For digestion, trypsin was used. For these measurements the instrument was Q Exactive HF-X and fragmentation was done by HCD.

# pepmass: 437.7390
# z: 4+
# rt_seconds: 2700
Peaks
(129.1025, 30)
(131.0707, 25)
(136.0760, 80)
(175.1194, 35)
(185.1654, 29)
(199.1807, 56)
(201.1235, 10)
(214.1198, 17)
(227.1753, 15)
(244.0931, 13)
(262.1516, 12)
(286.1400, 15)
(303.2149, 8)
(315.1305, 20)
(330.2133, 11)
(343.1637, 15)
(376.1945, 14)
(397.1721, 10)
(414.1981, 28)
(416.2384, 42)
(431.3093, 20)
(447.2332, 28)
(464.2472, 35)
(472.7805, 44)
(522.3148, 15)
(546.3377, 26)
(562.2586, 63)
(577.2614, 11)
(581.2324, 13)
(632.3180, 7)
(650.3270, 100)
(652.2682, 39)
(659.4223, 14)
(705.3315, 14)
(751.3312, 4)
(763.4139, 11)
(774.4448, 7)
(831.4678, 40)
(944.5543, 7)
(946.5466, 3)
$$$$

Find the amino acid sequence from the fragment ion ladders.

The 4+ precursor ion, m/z 437.7390, has neutral mass 1746.927 Da.

Here is the y series, read from the C-terminus and starting from water plus a proton (19.018):
y1 175.1194: +156.1016 = R
y2 303.2149: +128.0955 = K
y3 431.3093: +128.0944 = K
y4 546.3377: +115.0284 = D
y5 659.4223: +113.0846 = L/I
y6 774.4448: +115.0225 = D
y7 831.4678: +57.0230 = G
y8 944.5543: +113.0865 = L/I
Going from the last y ion to the whole peptide (MH+): 803.38 = a gap, not read here

Reading from the N-terminal end, the b series starts at a proton (1.007):
b2 214.1198: +213.1125 = a mass that would fit G + R, or N + V
b3 343.1637: +129.0439 = E
b4 414.1981: +71.0344 = A
b5 577.2614: +163.0633 = Y

The complement of y 944.5543 lies 227.13 from b 577.2614: a mass that would fit A + R, or L/I + N, or Q + V

Result: (213.1125 Da)EAY(227.13 Da)LGDLDKKR, incomplete where a mass is shown. I and L are not distinguished.

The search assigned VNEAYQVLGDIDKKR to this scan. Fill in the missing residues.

- VN: calculated 213.111, observed 213.1125
- QV: calculated 227.127, observed 227.13
Peptide mass: 1746.926 Da (calculated).

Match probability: 99%
What each peak is:
136.08,immonium Y
175.12,y1
214.12,b2
244.09,int NE
286.14,int LGD
303.21,y2
315.13,int NEA
330.21,y5++
343.16,b3
397.17,b4-NH3
414.20,b4
416.24,y7++
431.31,y3
472.78,y8++
522.31,y9++
546.34,y4
577.26,b5
659.42,y5
774.44,y6
831.47,y7
944.55,y8